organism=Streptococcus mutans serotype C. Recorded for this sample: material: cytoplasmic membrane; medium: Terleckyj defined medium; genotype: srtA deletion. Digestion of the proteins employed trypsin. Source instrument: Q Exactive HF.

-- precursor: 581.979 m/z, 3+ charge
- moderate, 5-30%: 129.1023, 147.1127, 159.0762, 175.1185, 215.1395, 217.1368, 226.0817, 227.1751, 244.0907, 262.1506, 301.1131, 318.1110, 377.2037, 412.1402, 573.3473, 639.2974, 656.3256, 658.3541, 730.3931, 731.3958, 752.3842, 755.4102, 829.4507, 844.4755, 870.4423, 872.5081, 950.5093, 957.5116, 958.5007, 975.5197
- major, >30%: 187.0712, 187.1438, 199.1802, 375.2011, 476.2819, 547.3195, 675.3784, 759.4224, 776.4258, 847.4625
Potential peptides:
1. LLENEGLQATQATISR - almost certain, 99%
Modifications: none; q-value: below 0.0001; Taxon: Streptococcus mutans; Neutral mass: 1742.915 Da; Order not shown by the fragments: E3-G6, T13-I14
Fragment matches:
int. EG-28	159.0762
y1	175.1185
int. EG	187.0712
int. TI-28	187.1438
a2	199.1802
int. TI	215.1395
int. EN-18	226.0817
b2	227.1751
int. EN	244.0907
y2	262.1506
int. NEG	301.1131
y4	476.2819
y5	547.3195
b6-17	639.2974
b6	656.3256
y6-17	658.3541
y6	675.3784
b7-17	752.3842
y7	776.4258
y8-18	829.4507
y8	847.4625
y9-18	957.5116
y9-17	958.5007
y9	975.5197